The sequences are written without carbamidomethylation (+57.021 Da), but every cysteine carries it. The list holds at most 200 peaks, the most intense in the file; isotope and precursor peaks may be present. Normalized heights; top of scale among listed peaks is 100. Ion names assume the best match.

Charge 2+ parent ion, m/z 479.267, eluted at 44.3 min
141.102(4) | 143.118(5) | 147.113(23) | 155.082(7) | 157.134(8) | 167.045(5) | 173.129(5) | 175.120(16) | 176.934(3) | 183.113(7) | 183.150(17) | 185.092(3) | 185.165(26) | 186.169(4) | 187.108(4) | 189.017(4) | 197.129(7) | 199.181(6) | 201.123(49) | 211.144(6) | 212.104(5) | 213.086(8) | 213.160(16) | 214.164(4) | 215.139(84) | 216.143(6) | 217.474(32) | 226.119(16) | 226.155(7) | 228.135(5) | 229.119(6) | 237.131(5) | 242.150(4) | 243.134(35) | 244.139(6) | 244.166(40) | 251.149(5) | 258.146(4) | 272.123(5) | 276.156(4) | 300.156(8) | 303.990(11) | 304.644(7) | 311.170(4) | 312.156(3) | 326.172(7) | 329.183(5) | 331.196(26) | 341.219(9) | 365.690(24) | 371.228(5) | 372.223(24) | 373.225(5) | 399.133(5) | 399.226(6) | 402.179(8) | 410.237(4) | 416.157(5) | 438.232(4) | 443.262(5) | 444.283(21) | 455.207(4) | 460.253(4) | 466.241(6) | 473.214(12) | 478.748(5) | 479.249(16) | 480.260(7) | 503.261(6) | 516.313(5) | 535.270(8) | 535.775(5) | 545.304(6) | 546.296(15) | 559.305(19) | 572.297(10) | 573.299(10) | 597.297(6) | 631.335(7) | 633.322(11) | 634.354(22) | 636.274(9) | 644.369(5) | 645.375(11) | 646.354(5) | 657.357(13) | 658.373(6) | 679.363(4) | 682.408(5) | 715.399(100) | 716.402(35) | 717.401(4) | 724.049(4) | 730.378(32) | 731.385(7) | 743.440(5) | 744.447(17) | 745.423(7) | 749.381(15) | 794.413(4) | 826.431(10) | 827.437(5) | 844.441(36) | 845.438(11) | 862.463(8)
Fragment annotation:
y1	147.113
a2	215.139
a2 iso1	216.143
y2-H2O	226.155
b2	243.134
b2 iso1	244.139
y2	244.166
internal GVD	272.123
b3	300.156
y3	331.196
a4	371.228
b4	399.226
y4	444.283
y5	559.305
y6	658.373
y7	715.399
y7 iso1	716.402
y7 iso2	717.401
y8-H2O	826.431
y8-H2O iso1	827.437
y8	844.441
y8 iso1	845.438
Candidate sequences:
  LEGVDISPK (confidence 99%)
Chemical formula: C42H72N10O15 | Calculated monoisotopic mass: 956.5179 Da | Bonds covered: 8 of 8 | Protein match: Peptidyl-prolyl cis-trans isomerase FKBP4 (FKBP4, Q9TRY0) | Location: 20-28 | Order not shown by the fragments: none

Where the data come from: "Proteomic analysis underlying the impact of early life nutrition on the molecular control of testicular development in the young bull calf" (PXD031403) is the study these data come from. The sample was sourced from Bos taurus. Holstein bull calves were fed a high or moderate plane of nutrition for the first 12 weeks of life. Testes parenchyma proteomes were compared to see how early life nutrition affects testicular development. The sample: material: testes parenchyma. Protease used: trypsin. Spectra from Q Exactive, fragmentation method HCD.